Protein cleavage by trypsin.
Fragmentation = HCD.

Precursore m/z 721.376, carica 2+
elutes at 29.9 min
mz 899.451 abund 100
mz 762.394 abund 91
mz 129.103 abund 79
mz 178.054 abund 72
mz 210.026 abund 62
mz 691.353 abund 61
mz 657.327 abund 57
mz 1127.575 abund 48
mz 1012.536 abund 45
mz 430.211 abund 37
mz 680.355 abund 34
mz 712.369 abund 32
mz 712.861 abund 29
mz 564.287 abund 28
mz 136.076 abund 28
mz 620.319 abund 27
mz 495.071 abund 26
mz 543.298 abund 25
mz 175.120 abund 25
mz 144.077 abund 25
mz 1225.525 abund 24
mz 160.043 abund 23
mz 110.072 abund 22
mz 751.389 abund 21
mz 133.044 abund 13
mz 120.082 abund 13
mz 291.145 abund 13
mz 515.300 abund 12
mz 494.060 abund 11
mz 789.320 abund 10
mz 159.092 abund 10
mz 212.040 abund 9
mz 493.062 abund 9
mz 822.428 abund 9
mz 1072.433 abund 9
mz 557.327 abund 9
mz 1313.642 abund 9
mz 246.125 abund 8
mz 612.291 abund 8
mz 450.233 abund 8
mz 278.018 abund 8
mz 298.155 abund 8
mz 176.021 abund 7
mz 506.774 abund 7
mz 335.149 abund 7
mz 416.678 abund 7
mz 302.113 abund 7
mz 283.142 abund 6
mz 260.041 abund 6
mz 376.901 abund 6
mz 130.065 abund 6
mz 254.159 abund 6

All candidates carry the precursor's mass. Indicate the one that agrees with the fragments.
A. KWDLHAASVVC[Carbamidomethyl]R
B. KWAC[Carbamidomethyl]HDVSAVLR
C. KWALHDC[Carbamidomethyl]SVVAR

A fits best. Counting the matched b and y ions gives 18 for A, 5 for B and 7 for C.

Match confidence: confident, 99%
Fragment matches: {"immonium H": 110.072, "immonium C(cam)": 133.044, "immonium W": 159.092, "y1+": 175.120, "b2-NH3+": 298.155, "internal WD": 302.113, "y2+": 335.149, "b3+": 430.211, "y8++": 450.233, "y9++": 506.774, "a4+": 515.300, "b4+": 543.298, "y10++": 564.287, "y5+": 620.319, "y11++": 657.327, "b5+": 680.355, "y6+": 691.353, "p-H2O++": 712.369, "p-NH3++": 712.861, "b6+": 751.389, "y7+": 762.394, "b7+": 822.428, "y8+": 899.451, "y9+": 1012.536, "y10+": 1127.575, "y11+": 1313.642}